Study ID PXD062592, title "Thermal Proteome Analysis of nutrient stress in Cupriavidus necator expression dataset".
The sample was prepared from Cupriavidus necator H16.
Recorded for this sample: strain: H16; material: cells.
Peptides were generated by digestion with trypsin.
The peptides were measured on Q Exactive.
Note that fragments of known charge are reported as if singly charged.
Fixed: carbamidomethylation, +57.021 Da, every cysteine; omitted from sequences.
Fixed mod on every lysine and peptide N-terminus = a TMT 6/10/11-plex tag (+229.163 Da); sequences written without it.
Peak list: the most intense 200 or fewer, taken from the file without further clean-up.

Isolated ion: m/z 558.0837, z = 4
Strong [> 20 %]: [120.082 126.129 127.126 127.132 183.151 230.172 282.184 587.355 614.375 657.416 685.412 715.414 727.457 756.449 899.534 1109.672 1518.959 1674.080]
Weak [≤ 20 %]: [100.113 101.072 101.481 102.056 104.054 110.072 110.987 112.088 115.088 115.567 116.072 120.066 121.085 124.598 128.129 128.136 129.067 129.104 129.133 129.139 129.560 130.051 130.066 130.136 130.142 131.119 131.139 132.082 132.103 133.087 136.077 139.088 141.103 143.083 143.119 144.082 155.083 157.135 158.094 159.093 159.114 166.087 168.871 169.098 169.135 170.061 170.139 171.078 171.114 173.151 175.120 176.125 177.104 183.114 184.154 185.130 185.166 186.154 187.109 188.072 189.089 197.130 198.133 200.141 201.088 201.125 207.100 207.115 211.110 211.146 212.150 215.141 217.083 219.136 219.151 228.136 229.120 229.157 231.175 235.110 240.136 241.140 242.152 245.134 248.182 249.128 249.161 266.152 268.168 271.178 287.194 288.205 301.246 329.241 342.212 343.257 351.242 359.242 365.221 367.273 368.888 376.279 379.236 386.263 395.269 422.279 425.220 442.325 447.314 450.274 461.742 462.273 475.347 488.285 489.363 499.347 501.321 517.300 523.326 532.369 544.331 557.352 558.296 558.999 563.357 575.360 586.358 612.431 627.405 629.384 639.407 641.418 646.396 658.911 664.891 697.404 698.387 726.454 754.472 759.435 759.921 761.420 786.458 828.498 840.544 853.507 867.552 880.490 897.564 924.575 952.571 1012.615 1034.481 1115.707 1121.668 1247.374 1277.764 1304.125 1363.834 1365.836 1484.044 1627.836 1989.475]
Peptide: VLDGAAPVPAPIAIQVEAIR, probability 0.50; alternatively VLDGAAPVPAPLAIQVEAIR, probability 0.50
Peak annotations (first sequence): 101.072 imm(Q), 102.056 imm(E), 112.088 imm(R-NH3), 126.129 reporter, 127.126 reporter, 127.132 reporter, 128.129 reporter, 128.136 reporter, 129.133 reporter, 129.139 reporter, 130.136 reporter, 130.142 reporter, 131.139 reporter, 158.094 y1-NH3, 175.120 y1, 176.125 y1 isotope, 230.172 whole tag, 231.175 whole tag isotope, 240.136 int AAP, 266.152 int PAP, 268.168 int APV, 271.178 y2-NH3, 282.184 int API, 288.205 y2, 301.246 a1, 329.241 b1, 342.212 y3-NH3, 359.242 y3, 365.221 int APVP, 379.236 int PAPI, 395.269 int PIAI, 442.325 b2, 450.274 y8++, 462.273 int PVPAP, 488.285 y4, 523.326 int PIAIQ, 563.357 int PAPIAI, 575.360 int PVPAPI, 587.355 y5, 614.375 b4, 657.416 a5, 685.412 b5, 697.404 y6-H2O, 698.387 y6-NH3, 715.414 y6, 756.449 b6, 828.498 y7, 853.507 b7, 899.534 y8, 924.575 a8, 952.571 b8, 1012.615 y9, 1109.672 y10, 1277.764 y12